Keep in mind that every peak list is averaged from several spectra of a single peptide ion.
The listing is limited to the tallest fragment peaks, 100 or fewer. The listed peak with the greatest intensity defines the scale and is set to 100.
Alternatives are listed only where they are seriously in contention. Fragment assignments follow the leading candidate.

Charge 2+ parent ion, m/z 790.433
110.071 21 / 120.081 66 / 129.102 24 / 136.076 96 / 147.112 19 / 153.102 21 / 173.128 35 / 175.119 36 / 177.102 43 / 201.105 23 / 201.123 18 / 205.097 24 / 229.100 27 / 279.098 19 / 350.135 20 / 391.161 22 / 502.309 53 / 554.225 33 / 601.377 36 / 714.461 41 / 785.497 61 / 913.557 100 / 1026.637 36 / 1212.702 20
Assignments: immonium F at 120.081; y1-H2O+ at 129.102; immonium Y at 136.076; y1+ at 147.112; a2+ at 177.102; b2+ at 205.097; internal YD at 279.098; internal YDA at 350.135; y4+ at 502.309; b5+ at 554.225; y5+ at 601.377; y6+ at 714.461; y7+ at 785.497; y8+ at 913.557; y9+ at 1026.637; y11+ at 1212.702
Match: GFYDAIQALVAQRK
Confidence in the match: 0.99
Elemental formula: C72H114N20O20; Bonds covered: 9 of 13; Stretches of unproven order: G1-F2, D4-A5, A11-R13

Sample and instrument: The origin of the sample is Escherichia coli. Fragmentation was carried out by HCD.